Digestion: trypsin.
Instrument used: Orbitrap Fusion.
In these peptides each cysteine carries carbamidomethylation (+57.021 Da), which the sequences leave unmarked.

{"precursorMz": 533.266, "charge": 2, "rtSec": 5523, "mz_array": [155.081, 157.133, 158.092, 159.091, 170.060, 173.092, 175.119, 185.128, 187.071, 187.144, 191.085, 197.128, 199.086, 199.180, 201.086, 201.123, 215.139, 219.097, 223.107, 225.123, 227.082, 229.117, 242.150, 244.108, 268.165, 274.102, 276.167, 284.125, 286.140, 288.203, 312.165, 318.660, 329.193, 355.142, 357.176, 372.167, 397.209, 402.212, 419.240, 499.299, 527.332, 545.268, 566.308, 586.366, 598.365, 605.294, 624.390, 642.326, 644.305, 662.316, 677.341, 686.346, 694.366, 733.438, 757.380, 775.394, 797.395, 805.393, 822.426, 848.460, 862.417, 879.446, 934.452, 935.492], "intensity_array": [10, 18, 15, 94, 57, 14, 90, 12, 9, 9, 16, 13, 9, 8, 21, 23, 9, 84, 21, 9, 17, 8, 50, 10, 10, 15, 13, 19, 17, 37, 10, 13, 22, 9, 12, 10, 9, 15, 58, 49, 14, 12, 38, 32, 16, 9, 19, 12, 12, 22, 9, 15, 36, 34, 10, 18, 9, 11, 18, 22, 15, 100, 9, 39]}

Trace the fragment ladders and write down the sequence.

In neutral form, the 2+ precursor at m/z 533.266 has a mass of 1064.517 Da.

Starting from water plus a proton (19.018), the y series reads from the C-terminus:
y1 175.119: +156.101 = R
y3 419.240: +244.121 = tentatively F + P, or L/I + M, order unknown
y4 566.308: +147.068 = F
y5 694.366: +128.058 = Q
y6 822.426: +128.060 = Q
y7 879.446: +57.020 = G
Gap from the last y ion to MH+: 186.08 = W

The b-ion series, read from the N-terminus, with a start of 1.007 (one proton):
b2 244.108: +243.101 = tentatively D + Q, or E + N, or G + W, order unknown
b3 372.167: +128.059 = Q

These singly charged ions give only part of the sequence: WGQQF[gap 244.121]R.

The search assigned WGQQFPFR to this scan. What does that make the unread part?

Gap 244.121 -> PF (244.121)
The whole peptide comes to 1064.519 Da, against 1064.517 measured.

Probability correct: 0.99
Identified fragments:
* 175.119 = y1
* 419.240 = y3
* 566.308 = y4
* 694.366 = y5
* 822.426 = y6
* 879.446 = y7
* 244.108 = b2
* 372.167 = b3
* 158.092 = y1-NH3
* 402.212 = y3-NH3
* 677.341 = y5-NH3
* 805.393 = y6-NH3
* 862.417 = y7-NH3
* 355.142 = b3-NH3
* 159.091 = Imm-W